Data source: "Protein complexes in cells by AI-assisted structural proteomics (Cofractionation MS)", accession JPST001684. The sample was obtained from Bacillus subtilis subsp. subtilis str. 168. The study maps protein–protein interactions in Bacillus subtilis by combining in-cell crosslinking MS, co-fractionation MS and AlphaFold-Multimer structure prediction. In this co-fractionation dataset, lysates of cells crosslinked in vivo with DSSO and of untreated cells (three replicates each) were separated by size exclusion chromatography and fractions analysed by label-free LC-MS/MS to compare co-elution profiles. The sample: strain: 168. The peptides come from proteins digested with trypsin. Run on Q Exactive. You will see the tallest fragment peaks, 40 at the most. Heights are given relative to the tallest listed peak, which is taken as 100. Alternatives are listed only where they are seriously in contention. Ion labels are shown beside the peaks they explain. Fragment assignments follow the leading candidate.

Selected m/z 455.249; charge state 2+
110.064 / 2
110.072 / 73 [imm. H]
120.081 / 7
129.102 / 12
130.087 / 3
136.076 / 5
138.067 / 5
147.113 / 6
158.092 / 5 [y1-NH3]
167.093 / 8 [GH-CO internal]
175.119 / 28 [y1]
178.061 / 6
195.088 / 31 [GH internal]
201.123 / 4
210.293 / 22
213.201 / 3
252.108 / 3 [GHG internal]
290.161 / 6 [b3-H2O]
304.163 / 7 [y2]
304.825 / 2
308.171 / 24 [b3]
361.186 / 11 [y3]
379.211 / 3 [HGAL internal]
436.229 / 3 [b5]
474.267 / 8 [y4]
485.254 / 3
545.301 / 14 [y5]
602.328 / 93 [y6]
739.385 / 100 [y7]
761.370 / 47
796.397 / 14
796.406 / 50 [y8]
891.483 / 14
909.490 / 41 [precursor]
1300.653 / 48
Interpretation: IGHGALGER
Confidence: almost certain
Formula: C38H64N14O12
Calculated monoisotopic mass: 908.4828 Da
Explained intensity: 72%
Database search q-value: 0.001
Protein: Polyribonucleotide nucleotidyltransferase (pnp, P50849)
Organism: Bacillus subtilis
Observed mass: 908.483 Da